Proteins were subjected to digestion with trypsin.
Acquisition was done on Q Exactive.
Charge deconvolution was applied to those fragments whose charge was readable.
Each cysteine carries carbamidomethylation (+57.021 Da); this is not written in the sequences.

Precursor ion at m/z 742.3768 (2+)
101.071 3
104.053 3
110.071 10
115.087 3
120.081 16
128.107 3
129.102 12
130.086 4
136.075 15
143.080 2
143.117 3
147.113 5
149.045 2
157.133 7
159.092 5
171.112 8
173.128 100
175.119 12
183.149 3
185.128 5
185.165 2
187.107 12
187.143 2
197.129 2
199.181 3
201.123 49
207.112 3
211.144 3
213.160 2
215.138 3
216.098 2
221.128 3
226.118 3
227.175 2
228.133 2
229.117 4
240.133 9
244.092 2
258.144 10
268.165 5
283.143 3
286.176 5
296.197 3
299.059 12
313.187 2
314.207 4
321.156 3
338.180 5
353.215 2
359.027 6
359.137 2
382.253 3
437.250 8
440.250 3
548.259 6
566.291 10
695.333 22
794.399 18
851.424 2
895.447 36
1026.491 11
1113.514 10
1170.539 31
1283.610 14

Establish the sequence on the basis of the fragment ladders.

The precursor at m/z 742.3768 with charge 2+ has a neutral mass of 1482.739 Da.

Beginning at water plus a proton (19.018), read the y ions from the C-terminus:
y1 175.119: +156.101 = R
y2 338.180: +163.061 = Y
y3 437.250: +99.070 = V
y4 566.291: +129.041 = E
y5 695.333: +129.042 = E
y6 794.399: +99.066 = V
y7 895.447: +101.048 = T
y8 1026.491: +131.044 = M
y9 1113.514: +87.023 = S
y10 1170.539: +57.025 = G
From: last y ion; to: whole peptide (MH+); difference: 313.21 = a gap of unknown composition

b ladder from the N-terminus, baseline proton = 1.007:
b2 201.123: +200.116 = a gap (could be L/I + S, or T + V, in either order)
b3 314.207: +113.084 = L/I

Sequence with mass gaps: <gap 200.116>LGSMTVEEVYR. Leu and Ile weigh the same, so both are written L.

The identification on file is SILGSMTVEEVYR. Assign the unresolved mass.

200.116 Da is SI, whose residues add up to 200.116.
Total: 1482.739 Da calculated, 1482.739 Da from the precursor.

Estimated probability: 99%
Ion assignments: [(104.053, "Imm-M"), (136.075, "Imm-Y"), (143.117, "int(LG-CO)"), (171.112, "int(LG)"), (173.128, "a2"), (175.119, "y1"), (199.181, "int(IL-CO)"), (201.123, "b2"), (227.175, "int(IL)"), (229.117, "int(VE)"), (240.133, "int(LGS-H2O)"), (258.144, "int(LGS)"), (296.197, "b3-H2O"), (314.207, "b3"), (321.156, "y2-NH3"), (338.180, "y2"), (353.215, "b4-H2O"), (437.250, "y3"), (440.250, "b5-H2O"), (548.259, "y9-H2O++"), (566.291, "y4"), (695.333, "y5"), (794.399, "y6"), (895.447, "y7"), (1026.491, "y8"), (1113.514, "y9"), (1170.539, "y10")]